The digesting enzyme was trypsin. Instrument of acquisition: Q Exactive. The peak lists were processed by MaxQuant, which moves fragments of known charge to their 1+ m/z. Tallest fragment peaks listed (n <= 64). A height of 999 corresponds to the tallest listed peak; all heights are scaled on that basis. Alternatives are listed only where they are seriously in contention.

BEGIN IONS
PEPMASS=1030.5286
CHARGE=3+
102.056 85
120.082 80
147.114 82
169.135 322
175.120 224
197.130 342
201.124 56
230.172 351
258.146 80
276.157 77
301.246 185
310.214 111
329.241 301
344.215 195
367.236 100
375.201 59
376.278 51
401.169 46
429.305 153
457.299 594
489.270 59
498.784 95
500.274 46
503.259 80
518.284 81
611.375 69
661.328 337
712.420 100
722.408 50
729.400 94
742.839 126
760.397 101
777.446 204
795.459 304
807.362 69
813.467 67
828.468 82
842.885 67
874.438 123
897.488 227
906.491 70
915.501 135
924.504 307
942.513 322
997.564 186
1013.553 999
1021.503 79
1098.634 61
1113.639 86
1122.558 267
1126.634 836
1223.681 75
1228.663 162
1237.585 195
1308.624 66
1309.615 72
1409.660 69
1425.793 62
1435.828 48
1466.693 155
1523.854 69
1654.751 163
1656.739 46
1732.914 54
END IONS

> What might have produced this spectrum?
* (+229.16)-NIPGTTEALPVIGMGTADTFNVGTGAAER: very strong, 99%

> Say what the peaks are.
* 102.056 = imm. E
* 120.082 = imm. F
* 169.135 = internal PV-CO
* 175.120 = y1
* 197.130 = internal PV
* 230.172 = tag ion
* 258.146 = internal VGT
* 310.214 = internal LPV
* 344.215 = b1
* 367.236 = internal PVIG
* 375.201 = y3
* 429.305 = a2
* 457.299 = b2
* 503.259 = y5
* 611.375 = b4
* 661.328 = y7
* 712.420 = b5
* 760.397 = y8
* 795.459 = b6-H2O
* 813.467 = b6
* 874.438 = y9
* 924.504 = b7-H2O
* 942.513 = b7
* 1013.553 = b8
* 1021.503 = y10
* 1098.634 = a9
* 1122.558 = y11
* 1126.634 = b9
* 1223.681 = b10
* 1237.585 = y12
* 1308.624 = y13
* 1409.660 = y14
* 1435.828 = b12
* 1466.693 = y15
* 1654.751 = y17